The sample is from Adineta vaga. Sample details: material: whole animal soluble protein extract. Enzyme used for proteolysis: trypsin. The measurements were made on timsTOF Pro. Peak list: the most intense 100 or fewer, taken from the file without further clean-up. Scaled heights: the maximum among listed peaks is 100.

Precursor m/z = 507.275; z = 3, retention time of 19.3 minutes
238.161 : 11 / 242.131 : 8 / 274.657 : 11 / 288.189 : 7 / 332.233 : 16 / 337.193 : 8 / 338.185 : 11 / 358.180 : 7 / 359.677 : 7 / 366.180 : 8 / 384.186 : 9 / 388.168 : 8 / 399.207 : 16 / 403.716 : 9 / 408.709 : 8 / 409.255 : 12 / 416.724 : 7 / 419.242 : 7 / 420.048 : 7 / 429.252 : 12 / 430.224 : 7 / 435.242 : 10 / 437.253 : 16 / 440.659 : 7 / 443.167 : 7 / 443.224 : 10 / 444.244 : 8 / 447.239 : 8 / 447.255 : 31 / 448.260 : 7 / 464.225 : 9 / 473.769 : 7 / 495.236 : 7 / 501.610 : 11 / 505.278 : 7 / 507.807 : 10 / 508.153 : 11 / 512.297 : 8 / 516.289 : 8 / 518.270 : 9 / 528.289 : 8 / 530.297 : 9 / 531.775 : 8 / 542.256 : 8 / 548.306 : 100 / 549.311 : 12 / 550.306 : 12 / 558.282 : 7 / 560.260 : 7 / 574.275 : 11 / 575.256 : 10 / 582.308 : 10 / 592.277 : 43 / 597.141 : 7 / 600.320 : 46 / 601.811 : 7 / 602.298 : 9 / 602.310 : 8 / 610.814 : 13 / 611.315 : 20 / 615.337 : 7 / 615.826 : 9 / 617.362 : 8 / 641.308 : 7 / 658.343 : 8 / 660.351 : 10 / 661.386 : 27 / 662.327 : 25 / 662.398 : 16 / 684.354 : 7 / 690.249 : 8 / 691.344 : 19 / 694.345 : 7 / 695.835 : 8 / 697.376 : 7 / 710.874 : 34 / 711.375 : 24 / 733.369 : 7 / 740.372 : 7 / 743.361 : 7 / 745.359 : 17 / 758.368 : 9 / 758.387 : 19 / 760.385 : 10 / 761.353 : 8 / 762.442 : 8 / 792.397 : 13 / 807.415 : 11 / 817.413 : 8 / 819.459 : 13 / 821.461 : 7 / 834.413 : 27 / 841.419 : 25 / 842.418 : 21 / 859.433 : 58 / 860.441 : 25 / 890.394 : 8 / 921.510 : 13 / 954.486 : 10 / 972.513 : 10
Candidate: VTVHYTGTLTN[+0.9840]GKK (0.85)
Matched intensity: 49%; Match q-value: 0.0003; Neutral mass: 1518.803 Da; Order taken from the database: G12-K14
What each peak is:
y3: 332.233
y4: 447.255
y5: 548.306
y5^2: 274.657
y6: 661.386
y7: 762.442
y8: 819.459
y11^2: 610.814
y12^2: 660.351
y13^2: 710.874
b4: 437.253
b5: 600.320
b7: 758.387
b8: 859.433
b8^2: 430.224
b9: 972.513
y5-H2O: 530.297
y11-H2O^2: 601.811
y11-NH3^2: 602.298
b4-H2O: 419.242
b5-H2O: 582.308
b7-H2O: 740.372
b8-H2O: 841.419
b9-H2O: 954.486
b10-H2O^2: 528.289
a4: 409.255
parent-NH3^3: 501.610
internal TVH: 338.185
y4+i: 448.260
y5+i: 549.311
y11-H2O^2+i: 602.310
y13^2+i: 711.375
b8-H2O+i: 842.418
b8+i: 860.441